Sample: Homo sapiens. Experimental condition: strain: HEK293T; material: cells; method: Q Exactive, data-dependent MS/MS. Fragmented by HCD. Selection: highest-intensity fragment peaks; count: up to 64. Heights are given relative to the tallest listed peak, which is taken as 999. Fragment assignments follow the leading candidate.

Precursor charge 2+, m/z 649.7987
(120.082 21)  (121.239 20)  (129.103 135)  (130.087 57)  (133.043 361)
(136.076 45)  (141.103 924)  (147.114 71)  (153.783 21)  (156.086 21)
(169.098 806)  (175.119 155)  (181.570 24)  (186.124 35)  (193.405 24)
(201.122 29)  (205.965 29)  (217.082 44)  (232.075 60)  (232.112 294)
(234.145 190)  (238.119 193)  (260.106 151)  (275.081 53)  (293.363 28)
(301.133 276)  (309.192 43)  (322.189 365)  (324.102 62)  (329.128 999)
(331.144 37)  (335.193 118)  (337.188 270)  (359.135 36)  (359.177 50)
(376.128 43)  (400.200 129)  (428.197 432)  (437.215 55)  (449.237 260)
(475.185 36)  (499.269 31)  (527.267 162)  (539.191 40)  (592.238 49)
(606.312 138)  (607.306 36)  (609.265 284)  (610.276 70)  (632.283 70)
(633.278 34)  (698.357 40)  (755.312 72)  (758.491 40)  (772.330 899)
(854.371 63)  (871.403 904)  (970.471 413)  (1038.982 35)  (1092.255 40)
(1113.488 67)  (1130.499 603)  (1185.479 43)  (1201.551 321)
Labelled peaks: y(1) 147.114, y(2) 234.145, y(3) 335.193, y(4) 449.237, y(5) 609.265, y(6) 772.330, y(7) 871.403, y(8) 970.471, y(9) 1130.499, b(2) 169.098, b(3) 329.128, b(4) 428.197, b(5) 527.267, y(1)-H2O 129.103, y(1)-NH3 130.087, y(5)-NH3 592.238, y(6)-NH3 755.312, y(7)-NH3 854.371, a(2) 141.103, a(3) 301.133, a(4) 400.200, a(5) 499.269, internal AC(cam) 232.075, internal C(cam)V-CO 232.112, internal C(cam)V 260.106, internal C(cam)N 275.081, internal YC(cam) 324.102, internal AC(cam)V 331.144, internal C(cam)VV 359.177, internal C(cam)NT 376.128, internal YC(cam)NT 539.191, imm. C(cam) 133.043, imm. Y 136.076
Rank 1: PAC(cam)VVYC(cam)NTSK - 99%
Precursor error: +2.6 ppm
Explained intensity: 79%
Cleavages seen: 9 of 10
From protein: Regulator of nonsense transcripts 1 (UPF1, Q92900)
Organism: Homo sapiens
Precursor neutral mass: 1297.583 Da
Residues whose order the peaks leave open: P1-A2